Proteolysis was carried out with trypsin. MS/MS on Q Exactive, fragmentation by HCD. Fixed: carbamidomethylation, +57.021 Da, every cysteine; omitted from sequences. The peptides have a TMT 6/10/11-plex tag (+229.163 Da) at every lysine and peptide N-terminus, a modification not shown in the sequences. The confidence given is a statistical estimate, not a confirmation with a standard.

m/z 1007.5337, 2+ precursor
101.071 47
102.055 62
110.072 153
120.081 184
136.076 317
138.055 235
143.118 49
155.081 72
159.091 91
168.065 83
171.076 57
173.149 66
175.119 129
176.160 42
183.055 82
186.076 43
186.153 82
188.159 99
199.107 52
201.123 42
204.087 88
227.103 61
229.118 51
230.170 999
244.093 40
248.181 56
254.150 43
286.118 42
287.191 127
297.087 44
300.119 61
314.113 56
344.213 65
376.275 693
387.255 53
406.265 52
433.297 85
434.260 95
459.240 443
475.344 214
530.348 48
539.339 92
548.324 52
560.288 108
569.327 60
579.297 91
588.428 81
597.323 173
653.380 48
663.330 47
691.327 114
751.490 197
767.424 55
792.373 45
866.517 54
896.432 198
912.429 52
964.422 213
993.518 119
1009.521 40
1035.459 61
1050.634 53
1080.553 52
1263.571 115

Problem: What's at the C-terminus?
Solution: Lysine, symbol K.

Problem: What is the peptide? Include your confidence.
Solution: GGN(deam)TMTGDAIDYLVK 0.99

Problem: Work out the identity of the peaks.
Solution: 376.275 is y1, 475.344 is y2, 588.428 is y3, 751.490 is y4, 866.517 is y5, 1050.634 is y7, 287.191 is b1, 344.213 is b2, 459.240 is b3, 560.288 is b4, 691.327 is b5, 792.373 is b6, 964.422 is b8, 1035.459 is b9, 1263.571 is b11, 663.330 is a5, 244.093 is int GDA, 136.076 is immonium Y, 230.170 is tag ion

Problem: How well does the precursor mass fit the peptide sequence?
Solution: The calculated value is m/z 1007.5320, and the resulting error is +1.7 ppm.